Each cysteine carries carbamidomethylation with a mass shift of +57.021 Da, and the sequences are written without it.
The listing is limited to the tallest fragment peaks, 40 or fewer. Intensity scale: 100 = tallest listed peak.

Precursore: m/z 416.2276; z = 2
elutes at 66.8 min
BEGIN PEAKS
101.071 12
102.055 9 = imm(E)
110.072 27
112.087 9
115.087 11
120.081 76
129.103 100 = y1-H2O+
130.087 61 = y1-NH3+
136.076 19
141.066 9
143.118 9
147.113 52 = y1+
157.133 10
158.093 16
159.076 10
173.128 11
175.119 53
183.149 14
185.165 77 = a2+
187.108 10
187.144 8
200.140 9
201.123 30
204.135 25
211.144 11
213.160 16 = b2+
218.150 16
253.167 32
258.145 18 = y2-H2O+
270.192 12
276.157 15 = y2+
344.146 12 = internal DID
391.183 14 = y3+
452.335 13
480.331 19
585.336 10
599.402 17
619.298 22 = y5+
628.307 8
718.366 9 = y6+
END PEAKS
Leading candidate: LVDIDEK (prob. 0.99)
Calculated mass: 830.4385 Da
Error: +2.5 ppm
Intensity explained: 44%
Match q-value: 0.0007
Protein: ABC transporter, substrate-binding protein, family 5 (L490_2316, A0ABR4RG66)
Residues: 60-66
Residues the ladder does not order: D3-I4

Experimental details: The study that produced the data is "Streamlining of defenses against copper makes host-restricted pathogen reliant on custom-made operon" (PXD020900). Source organism: Bordetella bronchiseptica. The study examines how Bordetella species cope with copper excess. Bacteria grown in Stainer-Scholte medium with or without 2 mM CuSO4 were analysed by shotgun proteomics of soluble and insoluble fractions to find copper-induced proteins. Conditions of this sample: material: cells; medium: Stainer-Scholte medium. Protease: trypsin. Data were collected on Q Exactive.